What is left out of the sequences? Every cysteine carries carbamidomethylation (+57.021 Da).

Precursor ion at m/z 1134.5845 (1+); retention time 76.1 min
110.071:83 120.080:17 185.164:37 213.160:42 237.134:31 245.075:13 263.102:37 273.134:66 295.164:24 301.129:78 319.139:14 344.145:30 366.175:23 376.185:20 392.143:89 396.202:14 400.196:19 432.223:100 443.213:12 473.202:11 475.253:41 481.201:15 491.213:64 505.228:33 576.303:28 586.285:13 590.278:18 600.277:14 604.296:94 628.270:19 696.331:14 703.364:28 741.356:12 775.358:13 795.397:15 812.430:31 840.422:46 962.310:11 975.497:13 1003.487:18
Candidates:
- VIFDEVHYL	50%
- VIFDEVHYI	50%
Measured neutral mass: 1133.577 Da
Fragment matches under the best match: 432.223 = y3, 604.296 = b5, 392.143 = int(FDE), 110.071 = imm H, 301.129 = int(HY), 273.134 = int(HY-28), 491.213 = int(FDEV), 840.422 = b7, 213.160 = b2, 475.253 = b4, 263.102 = int(FD), 185.164 = a2, 505.228 = int(IFDE), 812.430 = a7, 237.134 = int(VH), 344.145 = int(DEV), 703.364 = b6, 576.303 = a5, 295.164 = y2, 366.175 = int(EVH), 376.185 = int(IFD), 400.196 = int(VHY), 1003.487 = b8, 120.080 = imm F, 481.201 = int(DEVH), 975.497 = a8, 586.285 = b5-18, 775.358 = y6, 245.075 = int(DE)

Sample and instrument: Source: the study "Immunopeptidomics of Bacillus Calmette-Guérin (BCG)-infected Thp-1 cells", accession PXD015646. PMA-differentiated THP-1 cells infected with BCG-GFP; lysis, immunoprecipitation with W6/32 (HLA class I), acid elution, RP-HPLC cleanup into two pooled fractions (odd/even); nanoLC-MS/MS on Orbitrap Fusion Lumos, HCD, searched with no enzyme specificity. The sample: organism: Homo sapiens infected with Mycobacterium bovis BCG; strain: THP-1; material: macrophage-like cells (PMA-differentiated); treatment: infection with BCG-GFP; extract: HLA class I-bound peptides (W6/32 immunoprecipitation); fraction: pooled odd HPLC fractions. Data were acquired on peptides that had not been treated with a protease. Acquisition instrument: Orbitrap Fusion Lumos.